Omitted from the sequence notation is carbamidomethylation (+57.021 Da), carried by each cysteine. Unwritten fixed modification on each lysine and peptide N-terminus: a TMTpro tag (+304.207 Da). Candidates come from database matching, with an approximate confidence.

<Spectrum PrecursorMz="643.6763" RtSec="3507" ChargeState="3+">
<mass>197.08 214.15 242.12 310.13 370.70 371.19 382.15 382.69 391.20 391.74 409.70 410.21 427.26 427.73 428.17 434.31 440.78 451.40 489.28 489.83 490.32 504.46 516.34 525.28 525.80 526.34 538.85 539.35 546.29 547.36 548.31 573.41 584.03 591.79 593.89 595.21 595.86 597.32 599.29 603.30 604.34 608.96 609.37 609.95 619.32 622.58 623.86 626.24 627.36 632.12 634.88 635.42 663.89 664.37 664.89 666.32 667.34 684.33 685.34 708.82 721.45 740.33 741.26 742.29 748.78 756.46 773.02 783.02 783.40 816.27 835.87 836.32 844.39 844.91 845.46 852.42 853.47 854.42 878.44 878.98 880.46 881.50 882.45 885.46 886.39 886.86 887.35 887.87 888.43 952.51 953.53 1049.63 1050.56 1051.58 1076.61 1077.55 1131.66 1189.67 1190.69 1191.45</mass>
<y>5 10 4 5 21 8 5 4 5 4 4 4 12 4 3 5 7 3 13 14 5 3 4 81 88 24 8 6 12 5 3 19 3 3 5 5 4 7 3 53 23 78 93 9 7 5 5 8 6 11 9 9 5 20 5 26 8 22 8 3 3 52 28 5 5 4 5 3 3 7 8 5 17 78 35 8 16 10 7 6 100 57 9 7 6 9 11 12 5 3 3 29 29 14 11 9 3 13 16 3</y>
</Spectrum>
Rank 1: EYSPVPVLHGGGQER - secure, 99%
PTMs: only the fixed ones
Calculated mass: 1928.0077 Da
Intensity explained: 44%
Cleavages seen: 10 of 14
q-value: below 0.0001
Protein: Cysteine desulfurase (KY5_5643, A0A291QG43)
Location: 221-235
Observed mass: 1928.007 Da
Order not shown by the fragments: P4-V5, G12-R15
Ion assignments: 370.70 y7(2+), 427.26 y8(2+), 434.31 b1, 489.28 y4, 525.28 y10(2+), 538.85 b7(2+), 546.29 y5, 547.36 y5 isotope, 597.32 b2, 603.30 y6, 604.34 y6 isotope, 664.37 b9(2+), 666.32 b3-H2O, 667.34 b3-H2O isotope, 684.33 b3, 685.34 b3 isotope, 740.33 y7, 741.26 y7 isotope, 853.47 y8, 854.42 y8 isotope, 880.46 b5, 881.50 b5 isotope, 952.51 y9, 1049.63 y10, 1076.61 b7, 1077.55 b7 isotope, 1189.67 b8

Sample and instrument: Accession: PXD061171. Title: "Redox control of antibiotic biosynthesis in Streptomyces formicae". The biological material was derived from Streptomyces formicae. Sample details: material: whole-cell biomass; medium: SFM agar; time: 5 days growth. enzyme=trypsin. The mass spectrometer used was Orbitrap Eclipse, with CID as the fragmentation method. The fragment scans are low resolution (about ±0.5 m/z).